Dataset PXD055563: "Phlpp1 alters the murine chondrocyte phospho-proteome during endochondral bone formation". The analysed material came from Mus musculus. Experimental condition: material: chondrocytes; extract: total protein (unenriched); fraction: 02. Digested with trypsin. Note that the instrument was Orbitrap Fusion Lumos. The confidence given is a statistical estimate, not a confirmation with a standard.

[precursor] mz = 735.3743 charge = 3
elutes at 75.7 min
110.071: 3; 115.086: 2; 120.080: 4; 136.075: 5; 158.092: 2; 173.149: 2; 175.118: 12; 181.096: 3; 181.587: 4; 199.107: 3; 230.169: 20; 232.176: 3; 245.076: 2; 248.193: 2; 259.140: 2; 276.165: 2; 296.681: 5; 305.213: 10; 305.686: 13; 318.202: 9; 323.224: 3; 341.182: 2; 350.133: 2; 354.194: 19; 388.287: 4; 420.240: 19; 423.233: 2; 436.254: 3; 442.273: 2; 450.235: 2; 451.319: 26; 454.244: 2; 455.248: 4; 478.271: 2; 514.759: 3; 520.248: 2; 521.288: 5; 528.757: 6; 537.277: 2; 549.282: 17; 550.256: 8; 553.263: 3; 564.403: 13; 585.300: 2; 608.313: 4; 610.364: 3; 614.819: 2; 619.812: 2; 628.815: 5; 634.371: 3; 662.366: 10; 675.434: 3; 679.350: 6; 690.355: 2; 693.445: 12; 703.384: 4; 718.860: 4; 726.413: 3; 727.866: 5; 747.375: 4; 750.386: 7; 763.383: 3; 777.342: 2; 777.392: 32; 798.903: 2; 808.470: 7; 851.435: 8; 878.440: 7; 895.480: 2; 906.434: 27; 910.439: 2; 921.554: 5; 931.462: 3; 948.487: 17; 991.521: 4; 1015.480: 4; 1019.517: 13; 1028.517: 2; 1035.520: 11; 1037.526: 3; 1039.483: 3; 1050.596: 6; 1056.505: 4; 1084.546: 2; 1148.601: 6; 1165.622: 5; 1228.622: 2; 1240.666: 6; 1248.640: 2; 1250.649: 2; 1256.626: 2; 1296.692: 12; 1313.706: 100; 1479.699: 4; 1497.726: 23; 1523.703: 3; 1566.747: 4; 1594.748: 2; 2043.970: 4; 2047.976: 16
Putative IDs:
1. [TMTpro]-MRN[Deamidated]GYELSPTAAANFTR: 99%
Calculated mass: 2203.1016 Da
Mass error: -0.3 ppm
Source protein: Proteasome subunit beta type-2 (Psmb2, Q9R1P3)
Protein positions: 69-85
Protein's organism: Mus musculus
Stretches of unproven order: G4-E6
Explained peaks: imm. F = 120.08; imm. Y = 136.08; y1-NH3 = 158.09; y1 = 175.12; y2-NH3 = 259.14; y2 = 276.17; b2++ = 296.68; whole tag = 305.21; internal-PTAA = 341.18; internal-GYE = 350.13; b3++ = 354.19; y3 = 423.23; b1 = 436.25; y4-NH3 = 520.25; b6++ = 528.76; y4 = 537.28; b7++ = 585.30; y5 = 608.31; b8-H2O++ = 619.81; b8++ = 628.82; y6 = 679.35; b3-NH3 = 690.36; b10-H2O++ = 718.86; b10++ = 727.87; b4-NH3 = 747.38; y7 = 750.39; b11++ = 763.38; b12++ = 798.90; y8 = 851.44; b5-NH3 = 910.44; y9-NH3 = 931.46; y9 = 948.49; a6 = 1028.52; y10 = 1035.52; b6-NH3 = 1039.48; b6 = 1056.51; y11 = 1148.60; a8 = 1228.62; b8 = 1256.63; y14 = 1497.73; y15-H2O = 1594.75